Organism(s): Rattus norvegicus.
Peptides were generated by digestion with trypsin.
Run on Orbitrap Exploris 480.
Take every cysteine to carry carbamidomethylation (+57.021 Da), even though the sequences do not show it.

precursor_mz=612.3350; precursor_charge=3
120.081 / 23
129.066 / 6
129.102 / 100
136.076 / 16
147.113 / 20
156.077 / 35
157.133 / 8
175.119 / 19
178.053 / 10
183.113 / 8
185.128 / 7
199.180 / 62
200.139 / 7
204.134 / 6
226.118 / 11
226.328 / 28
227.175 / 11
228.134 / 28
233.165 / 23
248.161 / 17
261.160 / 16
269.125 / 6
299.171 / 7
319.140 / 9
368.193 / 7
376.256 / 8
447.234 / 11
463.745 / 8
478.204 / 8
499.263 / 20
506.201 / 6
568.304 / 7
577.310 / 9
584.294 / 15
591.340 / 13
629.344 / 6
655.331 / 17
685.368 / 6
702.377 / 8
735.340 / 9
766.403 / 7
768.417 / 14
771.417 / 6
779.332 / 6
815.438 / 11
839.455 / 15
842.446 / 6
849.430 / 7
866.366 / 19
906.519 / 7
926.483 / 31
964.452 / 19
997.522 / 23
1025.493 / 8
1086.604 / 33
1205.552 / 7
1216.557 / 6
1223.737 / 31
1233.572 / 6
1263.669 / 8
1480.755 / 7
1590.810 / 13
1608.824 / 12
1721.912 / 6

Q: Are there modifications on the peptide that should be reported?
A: No, nothing to report.

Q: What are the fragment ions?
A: y1 +K (147.113) | y2 +T (248.161) | y3 +K (376.256) | y9 (1086.604) | y12 +EQH (1480.755) | y13 +Q (1608.824) | y14 +I (1721.912) | b2 +LI (227.175) | b10 (1233.572) | y1-18 (129.102) | y13-18 (1590.810) | b10-17 (1216.557) | a2 (199.180)

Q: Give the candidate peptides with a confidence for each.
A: {"LIQEQHPEEELIKTK": "confident, 99%"}

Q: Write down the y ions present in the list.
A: y1, y2, y3, y9, y12, y13 and y14.

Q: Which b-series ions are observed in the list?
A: b2 and b10.

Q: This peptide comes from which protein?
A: Spectrin alpha chain, non-erythrocytic 1 (Sptan1, P16086), residues 215 to 229 (not unique: other genes encoding it, 2).

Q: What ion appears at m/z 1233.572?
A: m/z 1233.572: b10, the first 10 residues (LIQEQHPEEE), charge 1+.